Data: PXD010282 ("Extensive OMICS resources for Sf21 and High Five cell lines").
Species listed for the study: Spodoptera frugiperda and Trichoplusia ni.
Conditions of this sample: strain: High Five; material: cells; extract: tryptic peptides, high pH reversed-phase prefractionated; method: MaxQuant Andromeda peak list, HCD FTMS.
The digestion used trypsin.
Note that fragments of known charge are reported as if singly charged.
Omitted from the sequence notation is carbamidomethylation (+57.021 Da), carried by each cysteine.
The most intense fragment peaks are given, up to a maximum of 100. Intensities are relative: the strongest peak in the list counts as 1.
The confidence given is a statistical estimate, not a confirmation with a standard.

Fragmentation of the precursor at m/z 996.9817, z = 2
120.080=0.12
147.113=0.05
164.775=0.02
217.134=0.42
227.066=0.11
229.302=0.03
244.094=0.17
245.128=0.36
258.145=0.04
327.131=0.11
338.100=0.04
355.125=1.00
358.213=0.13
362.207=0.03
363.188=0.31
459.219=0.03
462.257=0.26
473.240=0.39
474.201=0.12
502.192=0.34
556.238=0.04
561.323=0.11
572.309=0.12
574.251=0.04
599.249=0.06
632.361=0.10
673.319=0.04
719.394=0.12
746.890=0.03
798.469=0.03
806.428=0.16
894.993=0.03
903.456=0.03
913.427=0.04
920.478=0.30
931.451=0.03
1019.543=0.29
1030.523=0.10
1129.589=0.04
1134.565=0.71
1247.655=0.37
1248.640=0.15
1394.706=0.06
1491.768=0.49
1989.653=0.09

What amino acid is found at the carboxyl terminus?
K, lysine.

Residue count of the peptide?
18 amino acid residues.

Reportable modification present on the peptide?
Yes. Modification entry: cyclisation to pyroglutamate on the N-terminus.

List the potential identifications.
(-17.03)-QDQFPFLDVNSSAVVSEK, probability 99%

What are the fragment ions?
147.11 = y1 | 363.19 = y3 | 462.26 = y4 | 561.32 = y5 | 632.36 = y6 | 719.39 = y7 | 806.43 = y8 | 920.48 = y9 | 1019.54 = y10 | 1134.57 = y11 | 1247.66 = y12 | 1394.71 = y13 | 1491.77 = y14 | 227.07 = b2 | 355.13 = b3 | 502.19 = b4 | 599.25 = b5 | 258.15 = y2-H2O | 903.46 = y9-NH3 | 338.10 = b3-NH3 | 327.13 = a3 | 474.20 = a4 | 217.13 = internal FP-CO | 244.09 = internal DQ | 245.13 = internal FP | 358.21 = internal PFL | 473.24 = internal PFLD | 572.31 = internal PFLDV | 120.08 = imm. F

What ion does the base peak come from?
Peak at m/z 355.125, assigned b3: the first 3 residues (QDQ), charge 1+.

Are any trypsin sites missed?
Zero missed sites.